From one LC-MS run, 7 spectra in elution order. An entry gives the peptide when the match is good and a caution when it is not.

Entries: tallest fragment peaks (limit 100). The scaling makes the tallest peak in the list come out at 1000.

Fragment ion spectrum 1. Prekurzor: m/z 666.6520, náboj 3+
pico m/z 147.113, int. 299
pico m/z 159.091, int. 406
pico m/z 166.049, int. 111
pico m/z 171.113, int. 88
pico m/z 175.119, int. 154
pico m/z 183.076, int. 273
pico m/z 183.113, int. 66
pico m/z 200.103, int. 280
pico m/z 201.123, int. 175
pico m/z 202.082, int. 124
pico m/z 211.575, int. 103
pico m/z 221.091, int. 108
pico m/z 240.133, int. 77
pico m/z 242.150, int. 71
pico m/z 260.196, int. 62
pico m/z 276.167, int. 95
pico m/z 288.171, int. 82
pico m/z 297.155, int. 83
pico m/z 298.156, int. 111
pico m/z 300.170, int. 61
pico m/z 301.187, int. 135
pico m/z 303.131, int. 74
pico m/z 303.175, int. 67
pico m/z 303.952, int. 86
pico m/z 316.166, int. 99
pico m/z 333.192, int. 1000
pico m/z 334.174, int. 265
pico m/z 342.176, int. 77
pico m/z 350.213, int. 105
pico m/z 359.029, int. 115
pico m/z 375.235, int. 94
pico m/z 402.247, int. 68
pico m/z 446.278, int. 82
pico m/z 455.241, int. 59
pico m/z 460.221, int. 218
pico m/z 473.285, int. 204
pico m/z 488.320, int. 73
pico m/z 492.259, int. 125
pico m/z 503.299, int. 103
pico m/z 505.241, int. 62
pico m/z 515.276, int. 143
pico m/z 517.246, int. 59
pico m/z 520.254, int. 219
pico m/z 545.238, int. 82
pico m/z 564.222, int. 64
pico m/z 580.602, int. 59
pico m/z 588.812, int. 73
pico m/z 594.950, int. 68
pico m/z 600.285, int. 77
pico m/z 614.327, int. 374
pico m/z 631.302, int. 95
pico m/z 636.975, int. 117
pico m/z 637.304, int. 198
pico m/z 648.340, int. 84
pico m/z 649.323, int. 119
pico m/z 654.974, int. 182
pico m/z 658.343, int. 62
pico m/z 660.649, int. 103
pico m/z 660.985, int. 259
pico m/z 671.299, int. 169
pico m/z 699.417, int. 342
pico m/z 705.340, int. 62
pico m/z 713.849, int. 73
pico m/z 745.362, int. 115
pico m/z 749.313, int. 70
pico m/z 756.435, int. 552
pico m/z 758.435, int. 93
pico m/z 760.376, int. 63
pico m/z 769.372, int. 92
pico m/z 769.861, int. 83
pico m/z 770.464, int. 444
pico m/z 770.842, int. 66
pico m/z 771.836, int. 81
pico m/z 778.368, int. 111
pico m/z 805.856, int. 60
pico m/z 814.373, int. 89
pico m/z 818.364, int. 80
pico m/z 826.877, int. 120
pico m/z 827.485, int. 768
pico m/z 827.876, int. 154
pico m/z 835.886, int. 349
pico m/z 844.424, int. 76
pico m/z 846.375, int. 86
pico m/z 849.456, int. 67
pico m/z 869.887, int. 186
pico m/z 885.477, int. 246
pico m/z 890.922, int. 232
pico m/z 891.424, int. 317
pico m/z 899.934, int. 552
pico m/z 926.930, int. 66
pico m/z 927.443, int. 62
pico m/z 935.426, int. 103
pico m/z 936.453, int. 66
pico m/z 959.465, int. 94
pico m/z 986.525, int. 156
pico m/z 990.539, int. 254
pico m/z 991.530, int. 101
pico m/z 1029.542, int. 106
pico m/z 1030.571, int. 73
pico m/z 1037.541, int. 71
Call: AQKDEEKMEIQEIQLK with a calcium ion in place of two protons (+37.947 Da) (unlocalised) (90%)
Organism: Mus musculus
Fragment matches: 147.113 is y1, 183.076 is b2-NH3, 200.103 is b2, 260.196 is y2, 455.241 is y7(2+), 649.323 is y10(2+), 660.649 is precursor-H2O(3+), 660.985 is precursor-NH3(3+), 705.340 is y11-NH3(2+), 713.849 is y11(2+), 749.313 is b12(2+), 769.372 is y12-H2O(2+), 769.861 is y12-NH3(2+), 778.368 is y12(2+), 805.856 is b13(2+), 826.877 is y13-H2O(2+), 835.886 is y13(2+), 869.887 is b14(2+), 890.922 is y14-H2O(2+), 891.424 is y14-NH3(2+), 899.934 is y14(2+)

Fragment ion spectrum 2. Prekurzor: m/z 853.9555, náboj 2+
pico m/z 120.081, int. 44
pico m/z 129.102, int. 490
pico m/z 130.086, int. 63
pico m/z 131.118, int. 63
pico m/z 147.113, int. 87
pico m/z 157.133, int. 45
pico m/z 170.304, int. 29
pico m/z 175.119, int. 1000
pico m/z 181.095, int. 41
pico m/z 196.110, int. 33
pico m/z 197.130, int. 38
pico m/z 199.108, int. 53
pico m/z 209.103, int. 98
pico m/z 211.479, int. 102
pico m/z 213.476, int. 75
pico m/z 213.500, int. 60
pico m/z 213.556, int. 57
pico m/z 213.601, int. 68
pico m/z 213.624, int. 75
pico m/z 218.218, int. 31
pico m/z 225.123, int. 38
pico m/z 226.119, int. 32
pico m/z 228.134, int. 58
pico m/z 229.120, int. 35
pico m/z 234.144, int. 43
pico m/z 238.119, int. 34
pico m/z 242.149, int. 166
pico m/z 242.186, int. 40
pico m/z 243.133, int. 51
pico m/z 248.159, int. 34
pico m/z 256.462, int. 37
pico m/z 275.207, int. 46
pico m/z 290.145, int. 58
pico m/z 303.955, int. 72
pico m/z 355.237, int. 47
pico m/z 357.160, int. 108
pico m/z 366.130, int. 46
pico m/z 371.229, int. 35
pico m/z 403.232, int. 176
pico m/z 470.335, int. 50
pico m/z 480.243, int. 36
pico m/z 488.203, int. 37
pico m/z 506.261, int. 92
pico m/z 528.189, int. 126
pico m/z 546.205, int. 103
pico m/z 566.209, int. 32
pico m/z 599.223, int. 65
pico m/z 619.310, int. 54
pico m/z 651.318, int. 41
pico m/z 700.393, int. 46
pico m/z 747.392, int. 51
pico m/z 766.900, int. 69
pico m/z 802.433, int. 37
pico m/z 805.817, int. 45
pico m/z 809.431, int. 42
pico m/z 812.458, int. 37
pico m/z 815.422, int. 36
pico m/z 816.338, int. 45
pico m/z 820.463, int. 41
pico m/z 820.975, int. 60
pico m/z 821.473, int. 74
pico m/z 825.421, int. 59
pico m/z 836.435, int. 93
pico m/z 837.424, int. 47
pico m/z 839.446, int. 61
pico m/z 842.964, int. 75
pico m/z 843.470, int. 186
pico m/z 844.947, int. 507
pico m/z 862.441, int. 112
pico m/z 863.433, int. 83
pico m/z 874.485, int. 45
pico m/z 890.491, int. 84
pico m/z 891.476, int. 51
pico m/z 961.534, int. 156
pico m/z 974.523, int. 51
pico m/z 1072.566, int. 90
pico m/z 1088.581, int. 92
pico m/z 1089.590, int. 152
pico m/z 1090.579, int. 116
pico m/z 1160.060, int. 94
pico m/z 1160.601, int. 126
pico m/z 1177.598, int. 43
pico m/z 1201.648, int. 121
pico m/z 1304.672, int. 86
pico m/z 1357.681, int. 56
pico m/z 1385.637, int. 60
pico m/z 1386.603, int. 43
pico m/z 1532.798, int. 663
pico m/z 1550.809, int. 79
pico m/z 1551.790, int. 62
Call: IQLELNQVKSEIDR, carrying a sodium ion in place of a proton (+21.982 Da) at an undetermined site (90%)
Fragment matches: 175.119 is y1, 225.123 is b2-NH3, 242.149 is b2, 290.145 is y2, 355.237 is b3, 403.232 is y3, 506.261 is b4, 619.310 is y5, 700.393 is b12-H2O(2+), 747.392 is y6, 766.900 is b13(2+), 844.947 is precursor-H2O(2+), 974.523 is y8, 1088.581 is y9, 1201.648 is y10, 1304.672 is b11, 1532.798 is b13

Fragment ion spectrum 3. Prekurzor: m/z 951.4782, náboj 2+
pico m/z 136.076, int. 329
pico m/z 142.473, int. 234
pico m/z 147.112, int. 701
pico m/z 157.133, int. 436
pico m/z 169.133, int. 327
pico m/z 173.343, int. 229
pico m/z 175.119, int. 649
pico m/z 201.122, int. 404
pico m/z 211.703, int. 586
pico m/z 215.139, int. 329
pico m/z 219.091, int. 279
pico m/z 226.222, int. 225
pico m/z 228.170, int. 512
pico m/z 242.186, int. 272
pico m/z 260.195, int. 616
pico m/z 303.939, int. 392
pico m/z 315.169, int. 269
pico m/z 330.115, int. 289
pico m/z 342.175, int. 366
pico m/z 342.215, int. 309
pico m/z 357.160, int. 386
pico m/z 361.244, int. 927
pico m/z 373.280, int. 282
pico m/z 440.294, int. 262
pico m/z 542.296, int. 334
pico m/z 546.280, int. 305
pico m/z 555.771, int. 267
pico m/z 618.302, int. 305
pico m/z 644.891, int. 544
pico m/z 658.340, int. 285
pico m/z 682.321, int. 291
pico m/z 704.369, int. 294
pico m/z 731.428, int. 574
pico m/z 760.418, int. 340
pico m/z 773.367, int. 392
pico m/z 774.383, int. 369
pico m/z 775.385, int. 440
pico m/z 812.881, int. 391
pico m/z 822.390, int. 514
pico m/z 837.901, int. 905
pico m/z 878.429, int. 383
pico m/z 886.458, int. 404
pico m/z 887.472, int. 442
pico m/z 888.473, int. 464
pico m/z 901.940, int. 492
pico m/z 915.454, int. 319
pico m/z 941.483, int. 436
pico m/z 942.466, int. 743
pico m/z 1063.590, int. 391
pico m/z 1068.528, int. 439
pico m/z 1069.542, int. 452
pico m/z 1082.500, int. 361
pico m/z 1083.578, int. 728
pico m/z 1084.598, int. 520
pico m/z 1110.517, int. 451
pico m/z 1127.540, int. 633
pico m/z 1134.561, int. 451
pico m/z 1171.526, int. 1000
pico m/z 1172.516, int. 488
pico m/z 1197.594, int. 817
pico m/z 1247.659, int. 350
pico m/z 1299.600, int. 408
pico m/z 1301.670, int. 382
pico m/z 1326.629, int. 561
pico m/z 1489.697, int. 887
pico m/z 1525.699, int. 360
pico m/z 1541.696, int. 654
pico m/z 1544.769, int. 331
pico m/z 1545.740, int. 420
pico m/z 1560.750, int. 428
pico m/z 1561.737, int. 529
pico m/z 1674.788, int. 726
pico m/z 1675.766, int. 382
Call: VKNAYEESLDQLETLK plus a sodium ion in place of a proton (+21.982 Da), site not determined (90%)
Organism: Mus musculus
Fragment matches: 136.076 is immonium Y, 147.112 is y1, 228.170 is b2, 242.186 is y2-H2O, 260.195 is y2, 342.215 is b3, 361.244 is y3, 731.428 is y6, 812.881 is b14-H2O(2+), 837.901 is y14(2+), 878.429 is b15(2+), 901.940 is y15(2+), 942.466 is precursor-H2O(2+), 1171.526 is b10, 1197.594 is y10, 1299.600 is b11, 1326.629 is y11, 1489.697 is y12, 1541.696 is b13, 1560.750 is y13, 1674.788 is y14

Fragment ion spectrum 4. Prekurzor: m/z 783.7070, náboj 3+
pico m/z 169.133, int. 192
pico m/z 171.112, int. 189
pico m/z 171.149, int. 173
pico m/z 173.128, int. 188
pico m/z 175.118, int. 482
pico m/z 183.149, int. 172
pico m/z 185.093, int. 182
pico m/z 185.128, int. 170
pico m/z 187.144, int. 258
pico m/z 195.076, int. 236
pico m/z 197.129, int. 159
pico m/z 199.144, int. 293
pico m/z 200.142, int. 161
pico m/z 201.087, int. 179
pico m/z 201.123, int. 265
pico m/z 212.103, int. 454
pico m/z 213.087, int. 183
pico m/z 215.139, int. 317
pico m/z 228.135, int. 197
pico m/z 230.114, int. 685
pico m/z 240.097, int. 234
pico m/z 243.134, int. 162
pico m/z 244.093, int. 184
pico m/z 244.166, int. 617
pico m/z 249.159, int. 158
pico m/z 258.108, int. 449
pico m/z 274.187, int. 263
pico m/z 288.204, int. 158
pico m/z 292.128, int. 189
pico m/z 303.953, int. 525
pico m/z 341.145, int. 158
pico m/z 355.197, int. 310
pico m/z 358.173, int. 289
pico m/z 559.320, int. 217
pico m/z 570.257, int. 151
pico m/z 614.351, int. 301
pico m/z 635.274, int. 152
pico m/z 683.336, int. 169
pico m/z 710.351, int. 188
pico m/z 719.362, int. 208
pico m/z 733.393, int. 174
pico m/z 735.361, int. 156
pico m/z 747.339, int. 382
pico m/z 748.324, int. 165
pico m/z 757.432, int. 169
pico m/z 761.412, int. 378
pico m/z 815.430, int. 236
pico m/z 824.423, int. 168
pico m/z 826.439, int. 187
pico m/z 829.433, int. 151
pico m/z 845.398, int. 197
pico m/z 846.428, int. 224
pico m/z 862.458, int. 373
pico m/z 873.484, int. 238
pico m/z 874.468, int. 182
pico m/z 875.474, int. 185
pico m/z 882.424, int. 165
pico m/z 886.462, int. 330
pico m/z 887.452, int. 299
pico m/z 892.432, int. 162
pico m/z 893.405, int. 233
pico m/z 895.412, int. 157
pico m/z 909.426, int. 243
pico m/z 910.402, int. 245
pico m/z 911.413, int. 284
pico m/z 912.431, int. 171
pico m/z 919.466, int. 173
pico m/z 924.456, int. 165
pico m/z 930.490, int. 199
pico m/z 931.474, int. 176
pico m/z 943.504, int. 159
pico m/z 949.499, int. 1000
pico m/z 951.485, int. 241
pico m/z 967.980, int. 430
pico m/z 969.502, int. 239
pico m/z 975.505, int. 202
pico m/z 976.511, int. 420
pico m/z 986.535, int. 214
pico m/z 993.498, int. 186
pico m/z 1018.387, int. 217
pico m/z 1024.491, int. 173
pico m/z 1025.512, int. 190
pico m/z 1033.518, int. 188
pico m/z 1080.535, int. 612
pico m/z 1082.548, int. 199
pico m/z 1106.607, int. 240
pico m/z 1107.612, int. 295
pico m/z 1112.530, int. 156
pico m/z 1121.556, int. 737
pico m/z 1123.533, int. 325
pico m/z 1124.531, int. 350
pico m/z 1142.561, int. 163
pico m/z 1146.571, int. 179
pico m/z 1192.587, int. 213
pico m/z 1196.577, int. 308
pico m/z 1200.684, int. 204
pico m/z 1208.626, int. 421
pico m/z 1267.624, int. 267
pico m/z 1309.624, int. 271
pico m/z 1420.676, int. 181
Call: TQQEM[Oxidation]LYQTQMSTFIQEPK at M+2 (99%)
Explained intensity: 30%; Organism: Mus musculus
Fragment matches: 212.103 is b2-H2O, 213.087 is b2-NH3, 230.114 is b2, 244.166 is y2, 341.145 is b3-NH3, 355.197 is y3-H2O, 358.173 is b3, 614.351 is y5, 683.336 is b6-CH4SO, 710.351 is y12-H2O(2+), 719.362 is y12(2+), 747.339 is b6, 761.412 is y6, 862.458 is y7, 910.402 is b7, 911.413 is b7+i, 931.474 is y8-H2O, 949.499 is y8, 1080.535 is y9, 1123.533 is y18(2+), 1309.624 is y11, 1420.676 is y12-NH3

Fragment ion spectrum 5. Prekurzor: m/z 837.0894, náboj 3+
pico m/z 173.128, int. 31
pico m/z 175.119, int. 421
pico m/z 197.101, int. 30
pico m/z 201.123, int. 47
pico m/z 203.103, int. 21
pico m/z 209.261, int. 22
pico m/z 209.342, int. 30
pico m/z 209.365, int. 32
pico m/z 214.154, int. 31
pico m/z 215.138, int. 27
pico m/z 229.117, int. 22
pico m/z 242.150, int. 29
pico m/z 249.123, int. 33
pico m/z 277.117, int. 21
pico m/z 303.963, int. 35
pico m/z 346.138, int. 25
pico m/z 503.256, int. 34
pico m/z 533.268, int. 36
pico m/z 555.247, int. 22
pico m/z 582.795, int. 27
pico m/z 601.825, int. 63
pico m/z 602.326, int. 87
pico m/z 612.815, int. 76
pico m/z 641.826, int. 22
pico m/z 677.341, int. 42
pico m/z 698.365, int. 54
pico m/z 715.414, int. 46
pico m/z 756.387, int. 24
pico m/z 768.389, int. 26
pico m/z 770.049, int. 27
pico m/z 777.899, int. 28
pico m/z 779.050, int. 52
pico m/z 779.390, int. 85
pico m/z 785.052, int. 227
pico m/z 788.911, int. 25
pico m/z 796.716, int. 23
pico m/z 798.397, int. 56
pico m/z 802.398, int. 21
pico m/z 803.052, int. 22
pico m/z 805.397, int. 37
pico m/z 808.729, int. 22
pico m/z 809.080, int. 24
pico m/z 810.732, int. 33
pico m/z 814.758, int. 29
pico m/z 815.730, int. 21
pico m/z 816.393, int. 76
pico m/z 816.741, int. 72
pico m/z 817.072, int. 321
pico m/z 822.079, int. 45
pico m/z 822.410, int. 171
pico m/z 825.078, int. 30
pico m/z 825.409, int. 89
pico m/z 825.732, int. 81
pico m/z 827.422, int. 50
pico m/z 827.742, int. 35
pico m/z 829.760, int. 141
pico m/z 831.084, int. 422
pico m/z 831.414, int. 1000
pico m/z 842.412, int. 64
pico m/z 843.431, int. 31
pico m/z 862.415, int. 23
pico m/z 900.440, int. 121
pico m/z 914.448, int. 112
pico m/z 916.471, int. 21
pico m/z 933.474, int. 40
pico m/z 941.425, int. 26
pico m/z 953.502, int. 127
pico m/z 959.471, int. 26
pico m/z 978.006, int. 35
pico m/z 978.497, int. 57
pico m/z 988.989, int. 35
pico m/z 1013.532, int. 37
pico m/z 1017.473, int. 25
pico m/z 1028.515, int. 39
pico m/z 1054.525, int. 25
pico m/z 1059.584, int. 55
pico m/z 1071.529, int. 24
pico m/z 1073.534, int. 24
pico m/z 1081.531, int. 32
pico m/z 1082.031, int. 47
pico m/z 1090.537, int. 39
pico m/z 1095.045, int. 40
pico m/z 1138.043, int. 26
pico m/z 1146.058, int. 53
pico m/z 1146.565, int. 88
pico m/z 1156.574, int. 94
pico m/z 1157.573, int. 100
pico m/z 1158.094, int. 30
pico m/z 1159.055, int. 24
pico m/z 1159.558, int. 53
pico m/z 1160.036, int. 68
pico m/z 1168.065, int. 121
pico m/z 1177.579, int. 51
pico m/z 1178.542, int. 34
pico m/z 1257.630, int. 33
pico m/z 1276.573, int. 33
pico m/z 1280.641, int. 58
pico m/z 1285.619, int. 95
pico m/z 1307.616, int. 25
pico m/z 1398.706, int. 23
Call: RANLMQAEIEELRASLEQTER + a sodium ion in place of a proton (+21.982 Da) (site open) (40%)
Fragment matches: 175.119 is y1, 533.268 is y4, 601.825 is y10(2+), 602.326 is y10(2+)+i, 677.341 is y11(2+), 768.389 is b7-NH3, 785.052 is y20(3+), 788.911 is b13(2+), 798.397 is y13(2+), 831.084 is precursor-H2O(3+), 831.414 is precursor-NH3(3+), 862.415 is y7, 914.448 is b8, 933.474 is y8, 988.989 is b17(2+), 1095.045 is b19-NH3(2+), 1156.574 is b10, 1157.573 is b10+i, 1159.055 is b20-H2O(2+), 1159.558 is b20-NH3(2+), 1168.065 is b20(2+), 1307.616 is b11

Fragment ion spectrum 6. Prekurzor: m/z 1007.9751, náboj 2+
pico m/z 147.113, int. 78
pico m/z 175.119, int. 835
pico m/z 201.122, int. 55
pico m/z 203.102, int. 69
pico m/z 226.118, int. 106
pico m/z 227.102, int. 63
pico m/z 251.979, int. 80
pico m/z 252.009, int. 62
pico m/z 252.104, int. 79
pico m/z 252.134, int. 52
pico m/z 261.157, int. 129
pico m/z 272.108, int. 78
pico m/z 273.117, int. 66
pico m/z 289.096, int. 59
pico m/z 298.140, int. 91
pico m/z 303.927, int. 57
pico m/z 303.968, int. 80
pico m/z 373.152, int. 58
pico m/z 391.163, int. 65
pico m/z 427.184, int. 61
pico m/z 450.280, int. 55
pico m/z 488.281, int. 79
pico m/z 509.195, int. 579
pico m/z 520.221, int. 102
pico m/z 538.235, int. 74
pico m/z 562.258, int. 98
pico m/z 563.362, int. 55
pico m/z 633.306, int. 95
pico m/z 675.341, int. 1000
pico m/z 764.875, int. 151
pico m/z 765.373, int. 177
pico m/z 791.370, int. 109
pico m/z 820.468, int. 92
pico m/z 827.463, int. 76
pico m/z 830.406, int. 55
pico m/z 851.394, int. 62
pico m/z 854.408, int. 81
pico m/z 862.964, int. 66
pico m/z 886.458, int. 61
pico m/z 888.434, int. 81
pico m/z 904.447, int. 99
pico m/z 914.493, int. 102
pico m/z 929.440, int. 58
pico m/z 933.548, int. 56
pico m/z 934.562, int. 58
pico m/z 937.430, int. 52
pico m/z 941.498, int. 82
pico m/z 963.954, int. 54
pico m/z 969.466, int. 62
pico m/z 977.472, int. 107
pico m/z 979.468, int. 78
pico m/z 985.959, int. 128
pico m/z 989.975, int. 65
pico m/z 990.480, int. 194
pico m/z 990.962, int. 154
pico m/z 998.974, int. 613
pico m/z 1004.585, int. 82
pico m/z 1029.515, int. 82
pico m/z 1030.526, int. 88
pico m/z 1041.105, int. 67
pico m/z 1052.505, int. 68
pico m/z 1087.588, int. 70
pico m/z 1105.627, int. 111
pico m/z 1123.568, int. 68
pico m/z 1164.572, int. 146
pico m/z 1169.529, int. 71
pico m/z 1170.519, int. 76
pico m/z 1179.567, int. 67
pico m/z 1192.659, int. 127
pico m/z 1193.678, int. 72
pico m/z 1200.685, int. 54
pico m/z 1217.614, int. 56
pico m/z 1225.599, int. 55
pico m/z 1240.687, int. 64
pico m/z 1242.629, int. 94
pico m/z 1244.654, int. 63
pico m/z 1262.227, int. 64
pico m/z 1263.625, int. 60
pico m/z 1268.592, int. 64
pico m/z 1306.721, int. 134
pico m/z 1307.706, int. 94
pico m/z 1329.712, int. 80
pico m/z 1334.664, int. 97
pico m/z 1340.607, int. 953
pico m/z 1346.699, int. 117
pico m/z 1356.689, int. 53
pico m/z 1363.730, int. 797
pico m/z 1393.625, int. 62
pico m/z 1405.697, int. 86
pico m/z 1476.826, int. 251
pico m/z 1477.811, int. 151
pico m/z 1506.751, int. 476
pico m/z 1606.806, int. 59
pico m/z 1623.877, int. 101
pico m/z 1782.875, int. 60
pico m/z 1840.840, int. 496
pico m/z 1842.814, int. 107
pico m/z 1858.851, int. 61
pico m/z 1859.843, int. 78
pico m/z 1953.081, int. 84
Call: GTGGVDTAAVGAVFDISNADR + a sodium ion in place of a proton (+21.982 Da) (site open) (90%)
Organism: Mus musculus
Fragment matches: 175.119 is y1, 201.122 is internal IS, 273.117 is b4, 509.195 is b6, 562.258 is y5, 675.341 is y6, 851.394 is b10, 937.430 is y8, 979.468 is y20(2+), 998.974 is precursor-H2O(2+), 1164.572 is y11, 1225.599 is b14, 1263.625 is y12, 1334.664 is y13, 1340.607 is b15, 1405.697 is y14, 1506.751 is y15, 1840.840 is b20

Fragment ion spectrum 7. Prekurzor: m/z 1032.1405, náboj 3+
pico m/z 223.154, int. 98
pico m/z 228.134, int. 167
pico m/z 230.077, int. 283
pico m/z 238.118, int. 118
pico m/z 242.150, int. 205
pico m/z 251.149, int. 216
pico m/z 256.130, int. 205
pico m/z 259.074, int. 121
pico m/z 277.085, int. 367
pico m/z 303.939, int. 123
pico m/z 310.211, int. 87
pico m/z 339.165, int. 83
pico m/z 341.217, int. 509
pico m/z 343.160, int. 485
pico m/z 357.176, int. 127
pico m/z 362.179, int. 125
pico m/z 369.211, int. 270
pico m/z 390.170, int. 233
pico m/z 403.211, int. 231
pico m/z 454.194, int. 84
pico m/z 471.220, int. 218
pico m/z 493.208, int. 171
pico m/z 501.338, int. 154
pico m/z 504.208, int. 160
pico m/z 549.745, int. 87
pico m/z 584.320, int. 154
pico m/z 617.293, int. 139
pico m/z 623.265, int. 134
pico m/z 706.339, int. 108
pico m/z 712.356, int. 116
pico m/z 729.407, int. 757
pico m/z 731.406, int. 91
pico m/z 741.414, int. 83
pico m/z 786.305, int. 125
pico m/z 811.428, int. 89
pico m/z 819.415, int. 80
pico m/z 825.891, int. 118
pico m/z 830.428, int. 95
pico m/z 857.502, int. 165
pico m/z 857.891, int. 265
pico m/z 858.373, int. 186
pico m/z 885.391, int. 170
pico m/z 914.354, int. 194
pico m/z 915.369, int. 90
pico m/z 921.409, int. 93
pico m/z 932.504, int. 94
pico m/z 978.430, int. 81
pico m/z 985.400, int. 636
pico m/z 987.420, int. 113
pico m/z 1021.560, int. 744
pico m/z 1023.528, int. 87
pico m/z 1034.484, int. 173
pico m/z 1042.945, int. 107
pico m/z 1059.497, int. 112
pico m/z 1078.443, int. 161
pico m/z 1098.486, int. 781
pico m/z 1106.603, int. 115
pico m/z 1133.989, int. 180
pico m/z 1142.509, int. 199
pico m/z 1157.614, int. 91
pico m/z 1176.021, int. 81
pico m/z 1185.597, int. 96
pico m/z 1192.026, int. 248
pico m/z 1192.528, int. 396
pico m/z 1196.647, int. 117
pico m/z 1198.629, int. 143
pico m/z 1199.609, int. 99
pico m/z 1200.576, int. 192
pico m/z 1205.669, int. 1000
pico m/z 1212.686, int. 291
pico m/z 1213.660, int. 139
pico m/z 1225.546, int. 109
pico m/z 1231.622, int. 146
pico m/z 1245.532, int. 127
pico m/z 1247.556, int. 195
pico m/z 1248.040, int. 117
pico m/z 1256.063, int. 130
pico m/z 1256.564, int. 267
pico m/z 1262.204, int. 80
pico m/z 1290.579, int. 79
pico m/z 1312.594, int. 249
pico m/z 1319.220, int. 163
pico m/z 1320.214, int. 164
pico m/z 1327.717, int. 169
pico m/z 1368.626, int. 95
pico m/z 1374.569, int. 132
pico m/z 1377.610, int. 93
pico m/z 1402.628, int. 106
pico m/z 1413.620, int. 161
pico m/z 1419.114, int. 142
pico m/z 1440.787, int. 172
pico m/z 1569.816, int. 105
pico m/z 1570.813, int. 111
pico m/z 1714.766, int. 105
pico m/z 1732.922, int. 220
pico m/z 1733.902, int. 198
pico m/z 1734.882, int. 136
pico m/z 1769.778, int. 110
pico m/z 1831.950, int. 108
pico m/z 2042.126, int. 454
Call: NDLQLQVQAEQDNLADAEERC[Carbamidomethyl]DQLIK with a calcium ion in place of two protons (+37.947 Da) (unlocalised) (40%)
Fragment matches: 230.077 is b2, 343.160 is b3, 454.194 is b4-NH3, 471.220 is b4, 501.338 is y4, 712.356 is b6, 811.428 is b7, 932.504 is y7, 978.430 is y16(2+), 1042.945 is y17(2+), 1133.989 is y19-NH3(2+), 1192.026 is y20(2+), 1192.528 is y20(2+)+i, 1256.063 is y21(2+), 1256.564 is y21(2+)+i, 1312.594 is y22(2+)

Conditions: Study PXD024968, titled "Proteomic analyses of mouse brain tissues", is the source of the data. The sample was obtained from Mus musculus. Peptides were generated by digestion with trypsin. Instrument = Q Exactive HF; fragmentation = HCD.